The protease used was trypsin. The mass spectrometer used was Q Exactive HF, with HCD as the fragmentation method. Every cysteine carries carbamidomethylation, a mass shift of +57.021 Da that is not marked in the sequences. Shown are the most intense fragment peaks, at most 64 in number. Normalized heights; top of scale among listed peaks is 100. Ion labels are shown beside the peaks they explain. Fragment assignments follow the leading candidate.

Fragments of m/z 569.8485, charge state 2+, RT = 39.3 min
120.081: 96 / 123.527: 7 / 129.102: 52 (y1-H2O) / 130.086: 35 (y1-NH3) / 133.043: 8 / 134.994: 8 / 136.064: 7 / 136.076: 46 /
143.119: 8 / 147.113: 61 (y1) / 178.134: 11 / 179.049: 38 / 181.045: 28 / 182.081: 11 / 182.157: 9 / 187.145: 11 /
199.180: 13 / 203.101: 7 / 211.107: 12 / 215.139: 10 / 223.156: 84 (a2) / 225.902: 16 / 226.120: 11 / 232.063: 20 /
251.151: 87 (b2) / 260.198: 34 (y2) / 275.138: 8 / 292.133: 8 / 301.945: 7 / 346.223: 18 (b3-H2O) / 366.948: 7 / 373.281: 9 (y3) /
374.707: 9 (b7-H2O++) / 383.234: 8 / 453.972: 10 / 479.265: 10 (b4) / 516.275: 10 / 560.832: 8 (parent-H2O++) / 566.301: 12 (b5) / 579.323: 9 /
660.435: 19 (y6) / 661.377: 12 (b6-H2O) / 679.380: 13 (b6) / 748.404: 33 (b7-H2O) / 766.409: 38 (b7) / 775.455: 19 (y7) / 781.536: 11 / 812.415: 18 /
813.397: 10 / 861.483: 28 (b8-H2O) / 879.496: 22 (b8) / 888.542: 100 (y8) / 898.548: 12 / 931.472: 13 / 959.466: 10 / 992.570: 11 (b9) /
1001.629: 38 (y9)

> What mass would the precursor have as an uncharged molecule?
The expression (m/z − 1.00728) × 2 evaluates to 1137.682 Da.

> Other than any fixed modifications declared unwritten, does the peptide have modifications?
Modifications to report: none.

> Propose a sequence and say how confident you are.
HLLDSLSILK
Assignment confidence: secure

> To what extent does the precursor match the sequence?
We calculate m/z 569.8452, so the error is +5.9 ppm.

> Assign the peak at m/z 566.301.
That's b5 at m/z 566.301, in other words the first 5 residues (HLLDS), charge 1+.